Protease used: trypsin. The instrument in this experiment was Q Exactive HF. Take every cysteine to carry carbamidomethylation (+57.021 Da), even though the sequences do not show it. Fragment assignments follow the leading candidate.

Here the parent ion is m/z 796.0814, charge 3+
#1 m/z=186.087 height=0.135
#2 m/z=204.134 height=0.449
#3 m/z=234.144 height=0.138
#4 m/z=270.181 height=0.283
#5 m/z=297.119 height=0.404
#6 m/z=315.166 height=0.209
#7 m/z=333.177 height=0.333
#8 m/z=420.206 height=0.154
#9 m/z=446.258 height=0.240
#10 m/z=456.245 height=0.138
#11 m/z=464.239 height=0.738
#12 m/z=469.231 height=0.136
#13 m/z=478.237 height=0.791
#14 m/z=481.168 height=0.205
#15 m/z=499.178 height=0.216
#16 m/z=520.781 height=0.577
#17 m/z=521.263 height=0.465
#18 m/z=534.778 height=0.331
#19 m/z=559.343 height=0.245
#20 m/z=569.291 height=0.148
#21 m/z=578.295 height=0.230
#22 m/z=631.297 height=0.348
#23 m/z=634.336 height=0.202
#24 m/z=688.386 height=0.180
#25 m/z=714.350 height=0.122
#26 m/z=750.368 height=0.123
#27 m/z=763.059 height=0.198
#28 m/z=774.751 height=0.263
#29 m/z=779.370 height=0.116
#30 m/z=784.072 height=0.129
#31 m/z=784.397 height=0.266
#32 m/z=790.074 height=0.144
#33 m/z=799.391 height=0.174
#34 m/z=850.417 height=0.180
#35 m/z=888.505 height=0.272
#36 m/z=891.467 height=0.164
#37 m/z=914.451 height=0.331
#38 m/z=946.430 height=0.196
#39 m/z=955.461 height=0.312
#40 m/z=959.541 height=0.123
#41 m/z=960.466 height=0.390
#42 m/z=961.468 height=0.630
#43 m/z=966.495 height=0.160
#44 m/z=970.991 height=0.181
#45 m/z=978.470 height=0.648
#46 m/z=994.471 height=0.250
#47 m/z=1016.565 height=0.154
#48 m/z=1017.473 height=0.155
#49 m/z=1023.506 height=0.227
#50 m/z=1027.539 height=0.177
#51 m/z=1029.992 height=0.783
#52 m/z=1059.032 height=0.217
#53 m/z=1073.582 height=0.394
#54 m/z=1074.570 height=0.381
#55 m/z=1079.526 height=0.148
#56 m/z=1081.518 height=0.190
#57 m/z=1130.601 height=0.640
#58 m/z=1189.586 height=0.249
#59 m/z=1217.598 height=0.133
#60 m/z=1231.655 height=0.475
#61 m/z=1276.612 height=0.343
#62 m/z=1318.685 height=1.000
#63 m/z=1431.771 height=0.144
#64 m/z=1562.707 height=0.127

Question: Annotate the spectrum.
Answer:
204.134: y2 +GK
333.177: y3 +E
446.258: y4 +L
559.343: y5 +L
688.386: y6 +E
888.505: y8 +SL
959.541: y9 +A
1016.565: y10 +G
1073.582: y11 +G
1130.601: y12 +G
1231.655: y13 +T
1318.685: y14 +S
1431.771: y15 +I
1023.506: y20^2
1059.032: y21^2 +A
763.059: y23^3 +GL
270.181: b3 +VGL
456.245: b5 +AD
955.461: b9
478.237: b9^2
534.778: b10^2 +I
578.295: b11^2 +S
714.350: b15^2
914.451: b19^2
970.991: b20^2 +L
1027.539: b21^2 +L
315.166: y3-H2O
891.467: b9-CH4SO
469.231: b9-H2O^2
569.291: b11-H2O^2
774.751: prec-CH4SO^3
790.074: prec-H2O^3
186.087: int(GGA)

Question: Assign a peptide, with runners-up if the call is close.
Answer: VGLADKM(+15.99)SHISTGGGASLELLEGK
ID confidence: 98%